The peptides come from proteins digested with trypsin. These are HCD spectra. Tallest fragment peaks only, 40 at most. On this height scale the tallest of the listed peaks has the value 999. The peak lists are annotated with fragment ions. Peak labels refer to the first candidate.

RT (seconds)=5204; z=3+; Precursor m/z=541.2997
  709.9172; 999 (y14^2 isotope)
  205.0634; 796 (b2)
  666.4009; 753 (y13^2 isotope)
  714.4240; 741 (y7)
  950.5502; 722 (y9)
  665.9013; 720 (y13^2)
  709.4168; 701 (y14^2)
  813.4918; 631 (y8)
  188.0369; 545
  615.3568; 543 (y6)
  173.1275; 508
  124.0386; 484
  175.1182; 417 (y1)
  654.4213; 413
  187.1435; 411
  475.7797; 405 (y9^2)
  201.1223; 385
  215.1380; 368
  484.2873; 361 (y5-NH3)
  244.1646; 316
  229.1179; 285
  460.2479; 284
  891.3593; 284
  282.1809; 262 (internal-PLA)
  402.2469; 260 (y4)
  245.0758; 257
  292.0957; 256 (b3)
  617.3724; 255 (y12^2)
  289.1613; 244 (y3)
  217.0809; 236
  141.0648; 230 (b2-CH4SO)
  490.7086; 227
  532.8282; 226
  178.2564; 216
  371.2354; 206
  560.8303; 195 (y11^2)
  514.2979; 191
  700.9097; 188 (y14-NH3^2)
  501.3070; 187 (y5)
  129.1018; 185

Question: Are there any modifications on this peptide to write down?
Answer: Yes; oxidation on M2.

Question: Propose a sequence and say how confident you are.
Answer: GM[Oxidation]SPLAVHVVNVLGGR 0.99

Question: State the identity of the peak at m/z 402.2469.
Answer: Peak at m/z 402.2469, assigned y4: the last 4 residues (LGGR), charge 1+.

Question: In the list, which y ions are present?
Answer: y1, y3, y4, y5, y6, y7, y8, y9, y11, y12, y13 and y14.